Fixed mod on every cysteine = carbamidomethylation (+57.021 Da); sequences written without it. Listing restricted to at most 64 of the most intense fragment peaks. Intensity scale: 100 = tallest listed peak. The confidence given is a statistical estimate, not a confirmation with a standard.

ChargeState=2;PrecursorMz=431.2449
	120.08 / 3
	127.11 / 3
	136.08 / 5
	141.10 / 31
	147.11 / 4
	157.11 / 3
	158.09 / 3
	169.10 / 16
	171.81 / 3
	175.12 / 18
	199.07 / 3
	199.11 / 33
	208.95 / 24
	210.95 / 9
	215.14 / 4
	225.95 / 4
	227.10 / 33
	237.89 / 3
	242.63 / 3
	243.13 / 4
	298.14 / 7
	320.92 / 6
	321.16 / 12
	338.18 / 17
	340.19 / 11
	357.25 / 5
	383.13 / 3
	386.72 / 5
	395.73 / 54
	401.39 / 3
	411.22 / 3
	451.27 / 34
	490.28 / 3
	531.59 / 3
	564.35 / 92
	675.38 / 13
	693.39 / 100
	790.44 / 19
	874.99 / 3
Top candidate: APELLYR (confidence 99%)
Modified residues: none
Calculated monoisotopic mass: 860.4756 Da
Precursor error: -0.4 ppm
Bonds covered: 6 of 6
Order taken from the database: none
Marked peaks: {"136.08": "imm Y", "141.10": "a2", "157.11": "y1-H2O", "158.09": "y1-NH3", "169.10": "b2", "175.12": "y1", "199.11": "int. PE-CO", "215.14": "int. EL-CO", "227.10": "int. PE", "243.13": "int. EL", "298.14": "b3", "321.16": "y2-NH3", "338.18": "y2", "340.19": "int. PEL", "386.72": "y6-H2O(2+)", "395.73": "y6(2+)", "411.22": "b4", "451.27": "y3", "564.35": "y4", "675.38": "y5-H2O", "693.39": "y5", "790.44": "y6"}

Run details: Sample details: organism: Arabidopsis thaliana; strain: Col-0; material: purified chloroplasts from rosette leaves; time: about 9 weeks after sowing; medium: potting mix, short day (10 h light); extract: PreOmics iST lysis, S-trap tryptic digest. Proteins were cut into peptides with trypsin. Spectra from Q Exactive HF, fragmentation method HCD.